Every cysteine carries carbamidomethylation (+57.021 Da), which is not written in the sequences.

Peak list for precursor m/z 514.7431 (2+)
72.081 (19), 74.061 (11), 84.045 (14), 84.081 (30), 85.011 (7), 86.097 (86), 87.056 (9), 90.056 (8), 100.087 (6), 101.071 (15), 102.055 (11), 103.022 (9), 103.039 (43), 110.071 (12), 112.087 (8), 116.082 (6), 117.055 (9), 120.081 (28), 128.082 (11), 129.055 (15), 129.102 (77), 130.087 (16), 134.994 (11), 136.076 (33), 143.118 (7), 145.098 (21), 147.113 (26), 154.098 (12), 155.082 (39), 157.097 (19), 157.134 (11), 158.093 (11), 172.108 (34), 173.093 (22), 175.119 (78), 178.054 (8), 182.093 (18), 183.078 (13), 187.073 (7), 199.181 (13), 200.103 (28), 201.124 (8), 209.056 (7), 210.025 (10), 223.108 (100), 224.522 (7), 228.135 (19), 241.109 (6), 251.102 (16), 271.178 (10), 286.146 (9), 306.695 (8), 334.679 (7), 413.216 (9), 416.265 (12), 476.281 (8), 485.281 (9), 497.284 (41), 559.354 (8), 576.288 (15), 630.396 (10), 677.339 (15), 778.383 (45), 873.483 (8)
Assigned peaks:
* 74.061 = imm. T
* 87.056 = imm. N
* 112.087 = imm. R-17
* 136.076 = imm. Y
* 158.093 = y1-17
* 175.119 = y1
* 223.108 = a2
* 251.102 = b2
* 576.288 = y4
* 677.339 = y5
* 778.383 = y6
Shortlist:
1. SYTTNTWR	98%
Modifications: none; Precursor error: -0.6 ppm; Neutral mass: 1027.472 Da

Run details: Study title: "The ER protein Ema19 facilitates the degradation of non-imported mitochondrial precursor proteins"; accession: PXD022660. Species listed for the study: Chlamydomonas reinhardtii and Saccharomyces cerevisiae. Conditions of this sample: material: cell lysate; medium: full medium with 2% glucose; extract: GFP-Trap co-immunoprecipitation, on-bead tryptic digest. Peptides were generated by digestion with trypsin. Which instrument? Q Exactive HF. Fragment m/z values are singly charged equivalents where a charge could be assigned, and as recorded otherwise.